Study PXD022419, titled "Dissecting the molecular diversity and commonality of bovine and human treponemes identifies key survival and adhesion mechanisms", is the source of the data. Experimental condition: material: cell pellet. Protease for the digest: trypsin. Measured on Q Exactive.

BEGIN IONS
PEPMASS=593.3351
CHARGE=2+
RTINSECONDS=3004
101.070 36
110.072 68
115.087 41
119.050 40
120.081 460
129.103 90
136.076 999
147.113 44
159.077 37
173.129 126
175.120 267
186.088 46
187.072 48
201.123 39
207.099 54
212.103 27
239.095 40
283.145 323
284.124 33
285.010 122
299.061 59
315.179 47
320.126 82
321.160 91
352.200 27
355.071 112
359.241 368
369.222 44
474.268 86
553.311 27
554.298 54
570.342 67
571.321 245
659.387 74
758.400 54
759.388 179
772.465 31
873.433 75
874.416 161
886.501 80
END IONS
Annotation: 175.12 y1 | 659.39 y6 | 772.47 y7 | 187.07 b2 | 159.08 a2 | 101.07 Q immonium
Potential peptides:
#1 DALNIQVSGIR	90%
Modifications: none
Calculated monoisotopic mass: 1184.6513 Da
Error: +3.6 ppm
Matched intensity: 10%
Bond coverage: 4 of 10
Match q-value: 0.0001
Source protein: Translocation and assembly module TamB C-terminal domain-containing protein (HMPREF9195_01344, A0AA87TGG8)
Residues: 984-994
Observed mass: 1184.656 Da